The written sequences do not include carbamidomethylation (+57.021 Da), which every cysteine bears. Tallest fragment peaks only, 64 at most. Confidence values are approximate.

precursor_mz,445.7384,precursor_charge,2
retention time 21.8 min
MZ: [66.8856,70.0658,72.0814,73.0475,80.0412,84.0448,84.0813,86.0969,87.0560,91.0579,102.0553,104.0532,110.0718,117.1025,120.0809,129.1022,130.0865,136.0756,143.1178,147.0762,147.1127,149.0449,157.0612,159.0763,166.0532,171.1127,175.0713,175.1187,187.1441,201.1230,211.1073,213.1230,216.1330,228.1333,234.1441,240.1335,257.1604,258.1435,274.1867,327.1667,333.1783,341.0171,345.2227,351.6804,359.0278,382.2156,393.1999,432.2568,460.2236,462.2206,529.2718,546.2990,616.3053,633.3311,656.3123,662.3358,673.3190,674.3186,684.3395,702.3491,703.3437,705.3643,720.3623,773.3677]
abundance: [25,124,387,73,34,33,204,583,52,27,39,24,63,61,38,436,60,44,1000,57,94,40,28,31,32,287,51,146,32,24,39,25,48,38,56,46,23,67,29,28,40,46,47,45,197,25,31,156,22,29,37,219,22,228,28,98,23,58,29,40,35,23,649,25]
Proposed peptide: GLSSNSAVR
Match confidence: very high, 99%
Mods: none; Formula: C35H63N13O14; Matched intensity: 64%; Bonds covered: 7 of 8; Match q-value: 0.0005; Protein's organism: Mus musculus; Neutral mass: 889.462 Da; Stretches of unproven order: G1-L2
Peak identities: 72.0814 = V immonium, 86.0969 = L/I immonium, 87.0560 = N immonium, 143.1178 = a(2), 147.0762 = internal SS-CO, 157.0612 = internal SS-H2O, 159.0763 = internal SA, 171.1127 = b(2), 175.0713 = internal SS, 175.1187 = y(1), 201.1230 = internal LS, 240.1335 = b(3)-H2O, 257.1604 = y(2)-NH3, 258.1435 = b(3), 274.1867 = y(2), 327.1667 = b(4)-H2O, 345.2227 = y(3), 351.6804 = y(7)-H2O(2+), 432.2568 = y(4), 529.2718 = y(5)-NH3, 546.2990 = y(5), 616.3053 = y(6)-NH3, 633.3311 = y(6), 702.3491 = y(7)-H2O, 720.3623 = y(7)

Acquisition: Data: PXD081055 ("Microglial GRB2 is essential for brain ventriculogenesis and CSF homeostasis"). Sample source (organism): Mus musculus. Conditions of this sample: material: whole brain; genotype: microglia-specific Grb2 knockout (Cx3cr1-Cre Grb2 fl/fl); health: hydrocephalus. The protease here was trypsin. How were the spectra acquired? On Q Exactive Plus, using HCD.